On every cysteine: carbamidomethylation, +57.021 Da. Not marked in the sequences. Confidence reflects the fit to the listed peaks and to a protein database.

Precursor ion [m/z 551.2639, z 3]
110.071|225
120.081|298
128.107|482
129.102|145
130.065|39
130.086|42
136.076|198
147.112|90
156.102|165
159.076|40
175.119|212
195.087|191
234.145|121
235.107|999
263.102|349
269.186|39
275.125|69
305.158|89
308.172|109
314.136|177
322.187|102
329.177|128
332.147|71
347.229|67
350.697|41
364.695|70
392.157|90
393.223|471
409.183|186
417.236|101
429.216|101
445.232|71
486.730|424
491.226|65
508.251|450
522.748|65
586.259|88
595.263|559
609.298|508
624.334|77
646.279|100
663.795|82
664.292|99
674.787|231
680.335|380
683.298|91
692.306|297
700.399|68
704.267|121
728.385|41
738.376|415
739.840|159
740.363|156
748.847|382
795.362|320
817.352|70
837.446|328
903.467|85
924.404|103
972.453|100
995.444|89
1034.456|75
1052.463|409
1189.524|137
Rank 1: (+42.01)-LIGHHGAEDATDAFR
Conf.: very strong, 99%
Error: -3.1 ppm | Share of listed intensity explained: 63% | Bonds covered: 14 of 14 | Source protein: Fatty acid desaturase 3 (FADS3, Q9Y5Q0) | Location: 61-75 | Taxon: Homo sapiens | Observed mass: 1650.770 Da | Stretches of unproven order: none
Labelled peaks: 175.119 [y1], 322.187 [y2], 393.223 [y3], 508.251 [y4], 609.298 [y5], 680.335 [y6], 795.362 [y7], 924.404 [y8], 995.444 [y9], 1052.463 [y10], 1189.524 [y11], 595.263 [y11++], 663.795 [y12++], 692.306 [y13++], 748.847 [y14++], 156.102 [b1], 269.186 [b2], 329.177 [b6++], 728.385 [b7], 364.695 [b7++], 429.216 [b8++], 972.453 [b9], 486.730 [b9++], 491.226 [y4-NH3], 1034.456 [y10-H2O], 586.259 [y11-H2O++], 683.298 [y13-H2O++], 739.840 [y14-H2O++], 128.107 [a1], 195.087 [GH internal], 275.125 [HH internal], 308.172 [IGH internal], 332.147 [GHH internal], 445.232 [IGHH internal], 110.071 [imm H], 120.081 [imm F], 664.292 [y12++ 13C]

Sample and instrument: Organism(s): Homo sapiens. The digesting enzyme was trypsin. For these spectra the fragmentation method was HCD.